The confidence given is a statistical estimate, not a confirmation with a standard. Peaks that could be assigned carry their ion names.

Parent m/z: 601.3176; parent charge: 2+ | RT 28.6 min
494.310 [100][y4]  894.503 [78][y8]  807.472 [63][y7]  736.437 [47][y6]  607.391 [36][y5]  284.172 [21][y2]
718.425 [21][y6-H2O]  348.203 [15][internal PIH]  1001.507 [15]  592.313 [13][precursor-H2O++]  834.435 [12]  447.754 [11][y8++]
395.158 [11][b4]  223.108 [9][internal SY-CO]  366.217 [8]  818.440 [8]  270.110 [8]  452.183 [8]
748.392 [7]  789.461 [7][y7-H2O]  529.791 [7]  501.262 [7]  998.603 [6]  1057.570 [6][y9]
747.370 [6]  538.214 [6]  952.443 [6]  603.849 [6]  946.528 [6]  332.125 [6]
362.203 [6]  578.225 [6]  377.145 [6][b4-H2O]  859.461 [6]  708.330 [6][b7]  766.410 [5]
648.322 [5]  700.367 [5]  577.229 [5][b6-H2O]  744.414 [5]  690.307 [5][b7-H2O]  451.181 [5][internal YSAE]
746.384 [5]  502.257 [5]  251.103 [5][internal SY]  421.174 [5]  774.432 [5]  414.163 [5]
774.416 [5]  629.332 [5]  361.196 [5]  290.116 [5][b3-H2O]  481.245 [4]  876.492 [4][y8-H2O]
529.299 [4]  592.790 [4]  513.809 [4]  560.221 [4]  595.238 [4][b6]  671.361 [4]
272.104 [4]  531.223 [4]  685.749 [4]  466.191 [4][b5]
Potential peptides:
1. GSYSAEIPIHK: firm
Calculated monoisotopic mass: 1200.6139 Da | Precursor error: +5.6 ppm | Cleavages seen: 7 of 10 | Precursor neutral mass: 1200.621 Da | Termini: one end was not made by the enzyme

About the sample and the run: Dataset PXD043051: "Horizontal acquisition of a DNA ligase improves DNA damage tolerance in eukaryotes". The sample was sourced from Adineta vaga. The sample was digested using trypsin. Data were collected on timsTOF Pro.